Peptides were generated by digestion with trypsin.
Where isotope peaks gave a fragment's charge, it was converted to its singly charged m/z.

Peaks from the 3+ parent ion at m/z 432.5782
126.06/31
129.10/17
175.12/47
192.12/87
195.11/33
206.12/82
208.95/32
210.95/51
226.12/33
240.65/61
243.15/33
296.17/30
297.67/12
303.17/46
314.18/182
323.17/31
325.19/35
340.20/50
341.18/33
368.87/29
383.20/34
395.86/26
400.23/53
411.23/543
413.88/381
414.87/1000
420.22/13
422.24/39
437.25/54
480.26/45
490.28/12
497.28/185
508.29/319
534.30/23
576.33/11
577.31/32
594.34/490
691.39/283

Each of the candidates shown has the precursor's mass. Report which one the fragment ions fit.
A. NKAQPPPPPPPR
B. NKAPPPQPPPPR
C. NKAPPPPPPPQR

Option C, NKAPPPPPPPQR. b and y ions that find a matching peak: 3 for A, 8 for B and 12 for C.

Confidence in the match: 0.99
Fragment annotation:
411.23: b4
594.34: y5
508.29: b5
691.39: y6
497.28: y4
314.18: b3
206.12: b4^2+
400.23: y3
175.12: y1
303.17: y2
480.26: y4-NH3
383.20: y3-NH3
243.15: b2
195.11: PP internal
226.12: b2-NH3
577.31: y5-NH3
323.17: PPQ internal
296.17: b3-H2O
420.22: PPPQ internal
297.67: y5^2+
490.28: b5-H2O